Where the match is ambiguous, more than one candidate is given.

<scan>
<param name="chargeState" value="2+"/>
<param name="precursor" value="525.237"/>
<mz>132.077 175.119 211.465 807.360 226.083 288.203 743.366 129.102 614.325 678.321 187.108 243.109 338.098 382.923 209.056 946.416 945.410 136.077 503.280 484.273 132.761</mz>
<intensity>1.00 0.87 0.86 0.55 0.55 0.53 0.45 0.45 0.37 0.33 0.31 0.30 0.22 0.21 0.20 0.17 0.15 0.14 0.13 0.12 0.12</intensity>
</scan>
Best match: NQENM[Oxidation]EIR
Conf.: almost certain
Mods: oxidation on M5
Formula: C40H68N14O17S
Bonds covered: 4 of 7
Source protein: Putative aminopeptidase YhfE (yhfE, O07603)
Protein positions: 136-143
Organism: Bacillus subtilis
Assigned peaks: 175.119 is y1; 226.083 is b2-NH3; 243.109 is b2; 288.203 is y2; 614.325 is y5-CH4SO; 678.321 is y5; 743.366 is y6-CH4SO; 807.360 is y6

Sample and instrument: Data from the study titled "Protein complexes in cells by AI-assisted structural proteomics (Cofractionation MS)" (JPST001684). The sample was sourced from Bacillus subtilis subsp. subtilis str. 168. Conditions of this sample: strain: 168. Cleaved with trypsin. Spectra from Q Exactive.